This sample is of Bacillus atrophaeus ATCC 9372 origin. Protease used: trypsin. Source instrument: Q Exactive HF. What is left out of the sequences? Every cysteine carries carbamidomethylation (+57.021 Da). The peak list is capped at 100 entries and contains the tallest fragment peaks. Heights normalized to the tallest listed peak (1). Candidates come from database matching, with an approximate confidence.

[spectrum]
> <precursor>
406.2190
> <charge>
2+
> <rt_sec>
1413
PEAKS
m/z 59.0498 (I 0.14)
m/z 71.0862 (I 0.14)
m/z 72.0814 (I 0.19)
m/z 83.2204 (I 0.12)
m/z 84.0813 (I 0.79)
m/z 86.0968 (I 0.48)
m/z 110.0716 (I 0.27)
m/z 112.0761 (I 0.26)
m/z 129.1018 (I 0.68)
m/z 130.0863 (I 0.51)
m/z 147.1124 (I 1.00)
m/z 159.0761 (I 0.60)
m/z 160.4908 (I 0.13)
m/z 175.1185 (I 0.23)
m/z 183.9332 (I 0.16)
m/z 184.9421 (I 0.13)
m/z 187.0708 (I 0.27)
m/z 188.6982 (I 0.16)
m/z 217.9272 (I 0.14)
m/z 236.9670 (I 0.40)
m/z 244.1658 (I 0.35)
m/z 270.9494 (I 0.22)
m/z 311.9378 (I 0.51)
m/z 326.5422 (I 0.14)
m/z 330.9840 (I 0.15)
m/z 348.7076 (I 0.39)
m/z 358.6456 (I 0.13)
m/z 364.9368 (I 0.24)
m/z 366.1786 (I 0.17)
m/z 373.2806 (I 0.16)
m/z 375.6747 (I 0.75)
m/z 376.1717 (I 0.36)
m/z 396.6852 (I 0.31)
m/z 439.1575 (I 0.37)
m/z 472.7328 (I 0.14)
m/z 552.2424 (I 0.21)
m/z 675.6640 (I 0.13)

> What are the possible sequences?
DADHIIK (firm)

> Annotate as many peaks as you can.
m/z 84.08: Imm-K-NH3
m/z 86.10: Imm-L/I
m/z 110.07: Imm-H
m/z 129.10: y1-H2O
m/z 130.09: y1-NH3
m/z 147.11: y1
m/z 159.08: a2
m/z 187.07: b2
m/z 348.71: y6 2+
m/z 366.18: internal DHI
m/z 373.28: y3
m/z 439.16: b4
m/z 552.24: b5

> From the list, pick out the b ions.
b2, b4 and b5.

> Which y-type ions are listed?
y1, y3 and y6.